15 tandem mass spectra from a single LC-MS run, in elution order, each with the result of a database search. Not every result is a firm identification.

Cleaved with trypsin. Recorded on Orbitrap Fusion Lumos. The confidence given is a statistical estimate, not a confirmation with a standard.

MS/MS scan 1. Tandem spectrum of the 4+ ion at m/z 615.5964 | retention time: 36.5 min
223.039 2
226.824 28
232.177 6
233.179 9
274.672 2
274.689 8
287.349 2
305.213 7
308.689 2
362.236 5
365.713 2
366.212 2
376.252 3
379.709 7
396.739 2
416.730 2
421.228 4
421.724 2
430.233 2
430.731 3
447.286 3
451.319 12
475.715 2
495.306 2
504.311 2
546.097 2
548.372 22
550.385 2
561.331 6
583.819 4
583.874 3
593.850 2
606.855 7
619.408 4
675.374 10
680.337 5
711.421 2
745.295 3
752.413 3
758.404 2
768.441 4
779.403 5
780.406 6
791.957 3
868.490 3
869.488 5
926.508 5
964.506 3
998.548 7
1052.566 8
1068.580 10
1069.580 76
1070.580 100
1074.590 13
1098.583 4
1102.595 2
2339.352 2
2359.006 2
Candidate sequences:
  [TMTpro]-AAGGNTTSGSK[TMTpro]GQN[Deamidated]APK[TMTpro] (prob. 0.70)
  [TMTpro]-AAGGNTTSGSK[TMTpro]GQ[Deamidated]NAPK[TMTpro] (prob. 0.15)
Peak assignments (best match):
y2+: 548.37
y1+: 451.32
b5+: 675.37
y2++: 274.69
cleaved tag: 305.21
b4+: 561.33
y3+: 619.41
b1+: 376.25
y10++: 791.96
b2+: 447.29
b8+: 964.51
b6-H2O+: 758.40
y8-NH3++: 711.42
b3+: 504.31

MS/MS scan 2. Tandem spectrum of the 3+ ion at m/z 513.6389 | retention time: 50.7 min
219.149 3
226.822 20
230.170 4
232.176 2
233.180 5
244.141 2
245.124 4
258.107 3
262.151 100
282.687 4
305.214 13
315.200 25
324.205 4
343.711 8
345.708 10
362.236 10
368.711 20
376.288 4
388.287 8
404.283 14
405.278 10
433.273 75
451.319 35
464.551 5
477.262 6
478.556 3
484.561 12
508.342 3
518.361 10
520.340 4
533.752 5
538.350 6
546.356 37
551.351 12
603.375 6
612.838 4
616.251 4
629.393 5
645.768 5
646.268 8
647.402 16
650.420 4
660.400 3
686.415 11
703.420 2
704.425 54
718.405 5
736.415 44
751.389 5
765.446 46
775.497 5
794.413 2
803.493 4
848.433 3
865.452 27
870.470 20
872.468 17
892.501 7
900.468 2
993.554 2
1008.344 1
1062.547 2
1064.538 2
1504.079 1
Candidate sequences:
  [TMTpro]-GAITGVDT[Dehydrated]SK[TMTpro] (prob. 0.75)
  [TMTpro]-GAITGVD[Dehydrated]TSK[TMTpro] (prob. 0.10)
  [TMTpro]-GAITGVDTS[Dehydrated]K[TMTpro] (prob. 0.05)
Peak assignments (best match):
b2+: 433.27
b5+: 704.43
y4+: 736.42
b3+: 546.36
y1+: 451.32
y4++: 368.71
b4+: 647.40
cleaved tag: 305.21
b5-H2O+: 686.42
b1+: 362.24
a3+: 518.36
a2+: 405.28
y6+: 892.50
y2+: 538.35
y3-H2O+: 603.38
y4-H2O+: 718.41
b4-H2O+: 629.39
a6+: 775.50
y2-H2O+: 520.34
b6+: 803.49
y7+: 993.55

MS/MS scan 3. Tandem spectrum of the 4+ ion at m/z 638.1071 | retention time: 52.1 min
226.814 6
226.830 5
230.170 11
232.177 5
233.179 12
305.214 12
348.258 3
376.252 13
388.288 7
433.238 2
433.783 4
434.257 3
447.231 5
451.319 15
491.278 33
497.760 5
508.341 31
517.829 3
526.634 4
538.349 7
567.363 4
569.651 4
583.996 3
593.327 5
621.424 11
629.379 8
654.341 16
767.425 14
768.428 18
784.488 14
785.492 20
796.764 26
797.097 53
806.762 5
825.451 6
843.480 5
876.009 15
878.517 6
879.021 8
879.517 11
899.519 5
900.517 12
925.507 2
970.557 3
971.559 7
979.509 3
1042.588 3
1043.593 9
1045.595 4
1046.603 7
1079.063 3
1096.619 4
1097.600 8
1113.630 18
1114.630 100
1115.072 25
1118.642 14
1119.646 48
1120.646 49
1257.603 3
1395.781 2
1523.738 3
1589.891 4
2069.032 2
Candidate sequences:
  [TMTpro]-EK[TMTpro]PAVLGHDEAAYSK[TMTpro] with a sodium ion in place of a proton (+21.982 Da); the site is not settled (prob. 0.40)
Peak assignments:
y1+: 451.32
cleaved tag: 305.21
y2+: 538.35
y5+: 843.48
b11+++: 593.33
y6++: 497.76
b10+++: 569.65
b5++: 567.36
b2++: 433.78
b4++: 517.83
b1+: 434.26

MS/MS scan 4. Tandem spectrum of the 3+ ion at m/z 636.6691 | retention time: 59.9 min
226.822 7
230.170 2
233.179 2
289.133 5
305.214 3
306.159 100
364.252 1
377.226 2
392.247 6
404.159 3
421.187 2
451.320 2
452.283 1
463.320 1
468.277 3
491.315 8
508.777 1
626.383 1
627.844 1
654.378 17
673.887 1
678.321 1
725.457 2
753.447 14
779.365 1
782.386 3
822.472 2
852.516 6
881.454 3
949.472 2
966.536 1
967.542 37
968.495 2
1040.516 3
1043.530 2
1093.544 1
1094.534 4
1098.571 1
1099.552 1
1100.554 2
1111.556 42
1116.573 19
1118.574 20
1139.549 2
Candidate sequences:
  [TMTpro]-FLQ[Deamidated]QHGITPNYER (prob. 0.35)
  [TMTpro]-FLQQ[Deamidated]HGITPNYER (prob. 0.35)
Peak assignments (best match):
cleaved tag: 305.21
y8+: 949.47
b4+: 822.47
b6++: 508.78
y6+: 779.37
y5+: 678.32
b1+: 452.28

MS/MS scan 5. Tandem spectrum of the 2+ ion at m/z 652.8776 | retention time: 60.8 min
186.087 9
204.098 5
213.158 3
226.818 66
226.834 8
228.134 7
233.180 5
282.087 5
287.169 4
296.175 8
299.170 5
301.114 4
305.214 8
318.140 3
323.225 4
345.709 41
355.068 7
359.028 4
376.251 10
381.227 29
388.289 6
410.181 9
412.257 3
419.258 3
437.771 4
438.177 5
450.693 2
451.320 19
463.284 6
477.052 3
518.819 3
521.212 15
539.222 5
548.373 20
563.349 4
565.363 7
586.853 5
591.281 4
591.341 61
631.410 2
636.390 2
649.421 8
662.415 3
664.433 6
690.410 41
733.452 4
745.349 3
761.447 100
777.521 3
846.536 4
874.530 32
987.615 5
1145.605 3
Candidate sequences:
  [TMTpro]-ASQVAILNAN (prob. 0.99)
Formula: C50[13C]7H98N14[15N]2O18; Error: -1.1 ppm
Peak assignments:
b5+: 761.45
b3+: 591.34
b4+: 690.41
b6+: 874.53
b1+: 376.25
y2-H2O+: 186.09
cleaved tag: 305.21
int(QV): 228.13
b2+: 463.28
b7+: 987.62
y2+: 204.10
int(QVA): 299.17
y3-NH3+: 301.11
a3+: 563.35
a6+: 846.54
a5+: 733.45
y3+: 318.14
a4+: 662.42
int(QVAI): 412.26

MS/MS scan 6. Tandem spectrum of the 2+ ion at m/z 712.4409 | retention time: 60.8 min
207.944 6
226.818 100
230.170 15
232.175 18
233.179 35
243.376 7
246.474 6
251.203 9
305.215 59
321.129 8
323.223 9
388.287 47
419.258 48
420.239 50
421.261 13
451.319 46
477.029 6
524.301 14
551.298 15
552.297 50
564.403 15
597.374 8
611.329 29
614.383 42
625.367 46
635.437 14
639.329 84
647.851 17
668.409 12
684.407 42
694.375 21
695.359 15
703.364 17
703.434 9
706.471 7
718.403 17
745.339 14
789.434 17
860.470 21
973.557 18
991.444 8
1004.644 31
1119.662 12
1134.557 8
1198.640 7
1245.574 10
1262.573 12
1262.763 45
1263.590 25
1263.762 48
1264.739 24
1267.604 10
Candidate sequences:
  [TMTpro]-N[Deamidated]GLQAALK[TMTpro] (prob. 0.98)
Formula: C51[13C]14H112N12[15N]4O18; Error: -1.3 ppm; Protein's organism: Bdellovibrio bacteriovorus
Peak assignments:
cleaved tag: 305.22
b1+: 420.24
y1+: 451.32
y7+: 1004.64
b6+: 860.47
b7+: 973.56
b4+: 718.40
b5+: 789.43
y2+: 564.40
y3+: 635.44
parent-H2O++: 703.43
y4+: 706.47

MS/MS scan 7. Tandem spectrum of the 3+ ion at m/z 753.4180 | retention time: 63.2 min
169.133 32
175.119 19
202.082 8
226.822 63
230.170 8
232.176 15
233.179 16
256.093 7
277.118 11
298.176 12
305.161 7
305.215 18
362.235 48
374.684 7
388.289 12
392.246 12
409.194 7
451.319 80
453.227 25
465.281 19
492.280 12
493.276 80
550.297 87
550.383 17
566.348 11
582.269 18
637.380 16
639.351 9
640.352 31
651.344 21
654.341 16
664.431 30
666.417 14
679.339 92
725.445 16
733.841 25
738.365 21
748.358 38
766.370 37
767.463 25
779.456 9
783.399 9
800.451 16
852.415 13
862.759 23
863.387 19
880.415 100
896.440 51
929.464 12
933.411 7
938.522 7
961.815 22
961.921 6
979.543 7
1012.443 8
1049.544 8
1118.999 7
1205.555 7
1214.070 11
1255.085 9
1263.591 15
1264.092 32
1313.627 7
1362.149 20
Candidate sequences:
  [TMTpro]-YVVTPN[Deamidated]GLATHYADK[TMTpro] (prob. 0.70)
Peak assignments:
y1+: 451.32
y9++: 640.35
b4+: 767.46
cleaved tag: 305.22
y3+: 637.38
y4+: 800.45
b3+: 666.42
y2+: 566.35
b6+: 979.54

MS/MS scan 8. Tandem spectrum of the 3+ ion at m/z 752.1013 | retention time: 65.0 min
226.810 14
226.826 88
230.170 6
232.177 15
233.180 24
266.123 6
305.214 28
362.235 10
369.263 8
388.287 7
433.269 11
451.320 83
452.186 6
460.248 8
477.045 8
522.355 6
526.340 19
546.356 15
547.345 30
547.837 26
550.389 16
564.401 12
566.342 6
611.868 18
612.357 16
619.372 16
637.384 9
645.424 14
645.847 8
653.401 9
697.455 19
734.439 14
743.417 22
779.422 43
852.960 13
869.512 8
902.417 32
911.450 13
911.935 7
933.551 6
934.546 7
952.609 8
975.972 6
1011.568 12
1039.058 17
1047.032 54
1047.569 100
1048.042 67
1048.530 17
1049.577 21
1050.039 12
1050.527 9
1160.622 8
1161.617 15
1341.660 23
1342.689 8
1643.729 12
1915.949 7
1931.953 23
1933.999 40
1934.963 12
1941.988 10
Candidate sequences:
  [TMTpro]-K[TMTpro]QIDEYGN[Deamidated]FVK[TMTpro] (prob. 0.95)
Formula: C85[13C]21H167N17[15N]6O29; Error: -0.3 ppm
Peak assignments:
y1+: 451.32
b8++: 779.42
b4++: 547.35
cleaved tag: 305.21
y3+: 697.46
b5++: 611.87
y2+: 550.39
y7+: 1161.62
b9++: 852.96
y5+: 869.51
b1++: 369.26

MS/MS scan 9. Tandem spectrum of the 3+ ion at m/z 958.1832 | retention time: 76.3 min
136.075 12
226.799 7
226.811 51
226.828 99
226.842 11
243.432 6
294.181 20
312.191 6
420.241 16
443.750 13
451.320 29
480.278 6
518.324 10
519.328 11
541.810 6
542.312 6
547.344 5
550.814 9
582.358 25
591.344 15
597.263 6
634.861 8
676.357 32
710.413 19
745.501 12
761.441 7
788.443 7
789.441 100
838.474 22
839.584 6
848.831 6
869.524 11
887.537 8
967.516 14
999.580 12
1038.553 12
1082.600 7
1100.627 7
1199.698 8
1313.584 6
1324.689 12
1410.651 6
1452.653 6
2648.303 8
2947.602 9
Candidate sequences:
  [TMTpro]-N[Deamidated]QQLPLTVSYVGQTAEGAQMK[TMTpro] (prob. 0.95)
Formula: C113[13C]14H208N28[15N]4O40S; Error: -0.7 ppm
Peak assignments:
b4+: 789.44
b3+: 676.36
y1+: 451.32
y2+: 582.36
y5+: 838.47
int(PLT-H2O): 294.18
y3+: 710.41
b1+: 420.24
y6+: 967.52
immonium Y: 136.08
y10+: 1324.69
b6+: 999.58
y7+: 1038.55
b8+: 1199.70
b7-H2O+: 1082.60
a4+: 761.44
b7+: 1100.63
int(PLT): 312.19

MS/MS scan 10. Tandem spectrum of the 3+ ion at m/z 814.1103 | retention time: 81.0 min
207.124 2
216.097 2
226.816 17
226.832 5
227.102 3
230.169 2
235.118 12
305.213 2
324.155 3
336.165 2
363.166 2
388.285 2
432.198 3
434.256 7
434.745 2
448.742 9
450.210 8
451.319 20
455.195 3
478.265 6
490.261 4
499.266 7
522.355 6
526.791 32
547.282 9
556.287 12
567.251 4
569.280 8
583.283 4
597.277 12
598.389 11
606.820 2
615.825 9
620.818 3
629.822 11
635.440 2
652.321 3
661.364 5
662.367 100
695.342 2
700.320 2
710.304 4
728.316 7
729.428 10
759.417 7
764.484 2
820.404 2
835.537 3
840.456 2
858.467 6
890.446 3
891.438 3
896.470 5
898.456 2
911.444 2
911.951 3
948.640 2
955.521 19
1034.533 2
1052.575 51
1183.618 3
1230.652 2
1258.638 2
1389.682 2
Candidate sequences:
  [TMTpro]-Q[Deamidated]LQNMNMAQLQAEIAK[TMTpro] (prob. 0.80)
Peak assignments:
y1+: 451.32
b1+: 434.26
y2+: 522.36
y3+: 635.44
cleaved tag: 305.21
b6+: 1034.53
y4+: 764.48

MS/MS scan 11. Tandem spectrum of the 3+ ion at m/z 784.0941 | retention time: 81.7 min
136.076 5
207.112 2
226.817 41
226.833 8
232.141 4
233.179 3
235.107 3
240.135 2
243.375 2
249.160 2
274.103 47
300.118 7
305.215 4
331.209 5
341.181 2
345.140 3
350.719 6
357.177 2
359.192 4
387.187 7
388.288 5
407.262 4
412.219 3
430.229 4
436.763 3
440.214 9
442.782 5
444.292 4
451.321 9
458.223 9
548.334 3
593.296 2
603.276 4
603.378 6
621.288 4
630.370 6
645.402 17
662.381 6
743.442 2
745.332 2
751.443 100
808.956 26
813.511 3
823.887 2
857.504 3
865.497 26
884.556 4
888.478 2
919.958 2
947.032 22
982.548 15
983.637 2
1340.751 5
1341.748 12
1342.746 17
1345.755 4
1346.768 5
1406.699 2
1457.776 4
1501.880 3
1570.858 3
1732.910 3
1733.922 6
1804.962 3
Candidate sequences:
  TGDLAYIDPDK[TMTpro]NLWIVGR (prob. 0.99)
Formula: C101[13C]7H169N25[15N]2O31; Error: -2.1 ppm; Protein's organism: Bdellovibrio bacteriovorus
Peak assignments:
y10++: 751.44
b3+: 274.10
y11++: 808.96
y12++: 865.50
y13++: 947.03
y8++: 645.40
y14++: 982.55
b5+: 458.22
b5-H2O+: 440.21
b4+: 387.19
int(DK[TMTpro]N): 662.38
y5+: 630.37
immonium Y: 136.08
y3+: 331.21
y4+: 444.29
b6+: 621.29
a4+: 359.19
cleaved tag: 305.22
a5+: 430.23
y2+: 232.14
b6-H2O+: 603.28
y10+: 1501.88
int(DK[TMTpro]): 548.33
y7+: 857.50
int(AY): 235.11
int(AY-CO): 207.11
int(GDLA): 357.18
a6+: 593.30

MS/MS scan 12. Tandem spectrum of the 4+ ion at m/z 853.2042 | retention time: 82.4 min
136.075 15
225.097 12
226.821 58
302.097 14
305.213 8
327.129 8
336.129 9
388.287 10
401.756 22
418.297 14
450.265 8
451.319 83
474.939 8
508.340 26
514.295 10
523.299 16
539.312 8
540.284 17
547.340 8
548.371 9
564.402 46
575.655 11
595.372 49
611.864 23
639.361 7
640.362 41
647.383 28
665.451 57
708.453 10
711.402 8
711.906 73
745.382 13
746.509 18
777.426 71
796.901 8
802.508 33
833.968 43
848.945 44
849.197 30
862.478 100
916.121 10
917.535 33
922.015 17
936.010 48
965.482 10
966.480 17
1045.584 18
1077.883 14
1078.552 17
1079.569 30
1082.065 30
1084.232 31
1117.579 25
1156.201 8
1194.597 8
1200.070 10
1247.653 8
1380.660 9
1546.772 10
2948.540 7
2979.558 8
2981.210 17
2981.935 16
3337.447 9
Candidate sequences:
  [TMTpro]-IK[TMTpro]GEGEAEMLGFYEAMQN[Deamidated]HTIK[TMTpro] (prob. 0.98)
Formula: C133[13C]21H244N30[15N]6O45S2; Error: -0.1 ppm
Peak assignments:
b11++: 862.48
y1+: 451.32
b8++: 711.91
b9++: 777.43
y3+: 665.45
b12++: 936.01
y2+: 564.40
parent-NH3++++: 848.95
b10++: 833.97
y5+: 917.54
y4+: 802.51
parent-NH3++++ M+1: 849.20
b14++: 1082.07
b7++: 647.38
b15++: 1117.58
b6++: 611.86
y4++: 401.76
y6+: 1045.58
y6++: 523.30
immonium Y: 136.08
b1+: 418.30
y6-H2O++: 514.30
y5-H2O++: 450.27
b5++: 547.34
cleaved tag: 305.21

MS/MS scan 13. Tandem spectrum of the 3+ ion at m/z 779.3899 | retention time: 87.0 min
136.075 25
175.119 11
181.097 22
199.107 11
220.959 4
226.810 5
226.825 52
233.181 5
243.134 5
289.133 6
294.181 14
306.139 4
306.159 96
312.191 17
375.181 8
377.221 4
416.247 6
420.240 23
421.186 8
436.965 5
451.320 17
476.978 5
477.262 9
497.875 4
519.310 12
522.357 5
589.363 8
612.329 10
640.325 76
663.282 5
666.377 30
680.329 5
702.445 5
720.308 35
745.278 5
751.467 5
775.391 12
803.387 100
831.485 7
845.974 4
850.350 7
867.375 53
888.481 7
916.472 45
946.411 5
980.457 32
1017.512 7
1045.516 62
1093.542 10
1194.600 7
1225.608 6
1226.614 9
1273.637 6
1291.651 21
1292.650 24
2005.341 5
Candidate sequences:
  [TMTpro]-DGYYLEPTILFGQNN[Deamidated]MR (prob. 0.98)
Formula: C99[13C]7H159N23[15N]2O32S; Error: -0.0 ppm
Peak assignments:
b4+: 803.39
y2+: 306.16
b3+: 640.33
b6+: 1045.52
y7+: 867.38
b5+: 916.47
y6+: 720.31
y8+: 980.46
immonium Y: 136.08
y11+ M+1: 1292.65
b1+: 420.24
int(PT-H2O): 181.10
y11+: 1291.65
int(PTI): 312.19
int(PTI-H2O): 294.18
a4+: 775.39
int(PT): 199.11
y1+: 175.12
y9+: 1093.54
a3+: 612.33
b2+: 477.26
b8-H2O+ M+1: 1226.61
y3+: 421.19
y10+: 1194.60
a5+: 888.48
y7-NH3+: 850.35
y11-H2O+: 1273.64
b8-H2O+: 1225.61
y2-NH3+: 289.13
int(LE): 243.13
y5+: 663.28

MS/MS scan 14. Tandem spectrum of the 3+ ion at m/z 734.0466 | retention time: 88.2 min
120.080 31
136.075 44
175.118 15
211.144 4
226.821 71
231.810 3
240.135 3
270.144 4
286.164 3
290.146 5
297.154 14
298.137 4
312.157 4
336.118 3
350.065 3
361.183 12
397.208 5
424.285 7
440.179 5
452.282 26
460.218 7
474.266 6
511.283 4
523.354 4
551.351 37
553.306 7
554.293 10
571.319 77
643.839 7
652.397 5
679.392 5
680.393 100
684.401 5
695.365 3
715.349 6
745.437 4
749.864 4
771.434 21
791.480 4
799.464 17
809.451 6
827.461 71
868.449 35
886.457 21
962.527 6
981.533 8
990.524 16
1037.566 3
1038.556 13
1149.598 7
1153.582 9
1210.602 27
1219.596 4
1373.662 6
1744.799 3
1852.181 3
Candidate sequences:
  [TMTpro]-FVEFYGDGLD[Dehydrated]SLPLADR (prob. 0.90)
Formula: C96[13C]7H151N21[15N]2O30; Error: +0.3 ppm
Peak assignments:
b3+: 680.39
y5+: 571.32
b4+: 827.46
immonium Y: 136.08
b2+: 551.35
y8+: 868.45
immonium F: 120.08
y12+: 1210.60
b1+: 452.28
y7+: 771.43
a4+: 799.46
b5+: 990.52
y1+: 175.12
y10+: 1038.56
y3+: 361.18
y5-NH3+: 554.29
y11+: 1153.58
y9+: 981.53
a1+: 424.29
y5-H2O+: 553.31
y4+: 474.27
b4-H2O+: 809.45
y13+: 1373.66
a5+: 962.53
y6+: 684.40
y2+: 290.15
int(PLAD): 397.21
int(EFY): 440.18
a3+: 652.40
a2+: 523.35
b8+: 1219.60
int(LP): 211.14
int(LD[Dehydrated]S): 298.14
y5++: 286.16
int(YGD): 336.12

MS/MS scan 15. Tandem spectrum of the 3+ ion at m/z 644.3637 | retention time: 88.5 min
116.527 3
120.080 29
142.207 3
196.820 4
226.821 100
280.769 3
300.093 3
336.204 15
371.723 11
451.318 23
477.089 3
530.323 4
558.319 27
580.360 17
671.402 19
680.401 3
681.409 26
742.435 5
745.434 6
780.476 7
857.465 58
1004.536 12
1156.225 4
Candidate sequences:
  [TMTpro]-D[Dehydrated]GVIADFFVTEK[TMTpro] (prob. 0.85)
Formula: C78[13C]14H141N15[15N]4O25; Error: -0.2 ppm
Peak assignments:
b6+: 857.47
immonium F: 120.08
b3+: 558.32
y3+: 681.41
y1+: 451.32
b4+: 671.40
y2+: 580.36
b7+: 1004.54
y4+: 780.48
b5+: 742.44
a3+: 530.32